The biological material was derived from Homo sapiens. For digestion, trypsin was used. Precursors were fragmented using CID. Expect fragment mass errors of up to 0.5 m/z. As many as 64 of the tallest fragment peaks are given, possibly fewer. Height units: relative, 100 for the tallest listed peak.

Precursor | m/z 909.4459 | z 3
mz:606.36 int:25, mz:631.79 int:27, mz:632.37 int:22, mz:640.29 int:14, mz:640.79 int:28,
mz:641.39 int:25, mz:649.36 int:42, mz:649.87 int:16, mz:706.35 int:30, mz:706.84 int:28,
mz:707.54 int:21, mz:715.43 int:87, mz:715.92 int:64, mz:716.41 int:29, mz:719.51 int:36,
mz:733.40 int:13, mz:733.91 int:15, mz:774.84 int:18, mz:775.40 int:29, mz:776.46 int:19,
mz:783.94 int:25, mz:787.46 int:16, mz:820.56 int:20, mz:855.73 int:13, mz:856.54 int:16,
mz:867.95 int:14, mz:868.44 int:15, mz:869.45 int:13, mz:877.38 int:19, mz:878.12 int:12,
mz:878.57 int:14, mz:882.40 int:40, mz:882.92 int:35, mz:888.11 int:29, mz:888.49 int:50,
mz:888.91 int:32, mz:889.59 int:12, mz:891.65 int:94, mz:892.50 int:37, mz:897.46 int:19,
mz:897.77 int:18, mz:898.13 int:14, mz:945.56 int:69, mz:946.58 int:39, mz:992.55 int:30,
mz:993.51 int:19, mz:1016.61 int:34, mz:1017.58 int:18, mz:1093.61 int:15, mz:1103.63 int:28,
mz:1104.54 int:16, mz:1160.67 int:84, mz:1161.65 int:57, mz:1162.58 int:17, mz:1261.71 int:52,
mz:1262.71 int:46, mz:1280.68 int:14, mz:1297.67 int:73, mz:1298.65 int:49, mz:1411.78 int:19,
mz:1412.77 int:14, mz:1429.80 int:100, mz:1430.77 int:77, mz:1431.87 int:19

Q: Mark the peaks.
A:
641.39  y5-H2O
649.36  b9++
715.43  y14++
733.40  b11++
783.94  b12++
787.46  y6
867.95  y17++
877.38  b5
888.49  y7
891.65  b15++
945.56  y8
946.58  y8 isotope
992.55  b6
993.51  b6 isotope
1016.61  y9
1017.58  y9 isotope
1093.61  b7
1103.63  y10
1104.54  y10 isotope
1160.67  y11
1161.65  y11 isotope
1261.71  y12
1262.71  y12 isotope
1280.68  b9-NH3
1297.67  b9
1298.65  b9 isotope
1411.78  y14-H2O
1412.77  y14-H2O isotope
1429.80  y14
1430.77  y14 isotope

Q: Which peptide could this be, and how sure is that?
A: NNDK[TMTpro]TDTGM[Oxidation]PATGSAGTQEELLR - 0.99

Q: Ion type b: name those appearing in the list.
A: b5, b6, b7, b9, b11, b12 and b15.

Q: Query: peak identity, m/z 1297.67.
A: Peak m/z 1297.67 -> b9: the first 9 residues (NNDKTDTGM), charge 1+.

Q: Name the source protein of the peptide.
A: [F-actin]-monooxygenase MICAL1 (MICAL1, Q8TDZ2), residues 494 to 516.

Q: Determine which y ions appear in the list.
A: y6, y7, y8, y9, y10, y11, y12, y14 and y17.